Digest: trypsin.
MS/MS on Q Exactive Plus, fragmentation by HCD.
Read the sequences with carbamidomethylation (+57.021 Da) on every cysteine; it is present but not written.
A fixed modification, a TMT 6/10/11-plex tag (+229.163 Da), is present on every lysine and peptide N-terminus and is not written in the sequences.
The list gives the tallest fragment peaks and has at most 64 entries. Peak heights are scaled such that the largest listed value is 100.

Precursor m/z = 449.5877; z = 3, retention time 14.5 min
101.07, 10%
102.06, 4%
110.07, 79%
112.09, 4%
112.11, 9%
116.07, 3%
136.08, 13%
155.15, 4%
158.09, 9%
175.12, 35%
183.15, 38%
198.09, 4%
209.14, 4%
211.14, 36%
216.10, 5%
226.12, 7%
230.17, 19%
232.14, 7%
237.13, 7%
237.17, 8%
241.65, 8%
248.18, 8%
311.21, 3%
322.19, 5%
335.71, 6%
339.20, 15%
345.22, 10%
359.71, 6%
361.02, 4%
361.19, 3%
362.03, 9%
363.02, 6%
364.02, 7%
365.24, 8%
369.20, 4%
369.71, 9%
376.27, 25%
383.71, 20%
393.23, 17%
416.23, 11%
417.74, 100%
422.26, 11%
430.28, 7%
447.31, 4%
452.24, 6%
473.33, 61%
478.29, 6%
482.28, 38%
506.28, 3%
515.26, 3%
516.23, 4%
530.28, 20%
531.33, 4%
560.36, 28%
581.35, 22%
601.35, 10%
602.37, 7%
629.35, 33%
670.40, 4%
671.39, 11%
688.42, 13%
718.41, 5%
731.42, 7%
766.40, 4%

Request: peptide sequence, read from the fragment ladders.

The precursor ion (m/z 449.5877, charge 3+) has a neutral mass of 1345.741 Da.

Here is the y series, read from the C-terminus and starting from water plus a proton (19.018):
y1 175.12: +156.10 = R
y2 232.14: +57.02 = G
y3 345.22: +113.08 = L/I
y4 482.28: +137.06 = H
y5 581.35: +99.07 = V
y6 718.41: +137.06 = H
The last y ion falls 628.34 short of MH+, which corresponds to residues left unassigned

Beginning at a proton (1.007), read the b ions from the N-terminus:
b? 416.23: +415.22 = a gap consistent with W, or A + D, or E + G, after taking off the terminal +229.16
b? 530.28: +114.05 = N
b? 629.35: +99.07 = V
b? 766.40: +137.05 = H

That gives {415.22}NVHVHLGR; these steps do not settle the rest. Each L may be isoleucine.

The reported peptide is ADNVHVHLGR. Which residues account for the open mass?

415.22 = (+229.16)-AD (calculated 415.227)
Whole peptide: calculated 1345.742 Da, measured 1345.741.

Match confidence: firm, 99%
Assignments: 175.12 is y1, 232.14 is y2, 345.22 is y3, 482.28 is y4, 241.65 is y4^2+, 581.35 is y5, 718.41 is y6, 359.71 is y6^2+, 416.23 is b2, 530.28 is b3, 629.35 is b4, 766.40 is b5, 383.71 is b5^2+, 158.09 is y1-17, 515.26 is y9-17^2+, 601.35 is a4, 110.07 is imm H, 112.09 is imm R-17, 230.17 is intact tag
Probable co-eluting peptide: LTSAEVM(+15.99)GHR, 3+, precursor 449.24. Ions: 369.20 is y3, 516.23 is y4, 531.33 is b3, 602.37 is b4, 731.42 is b5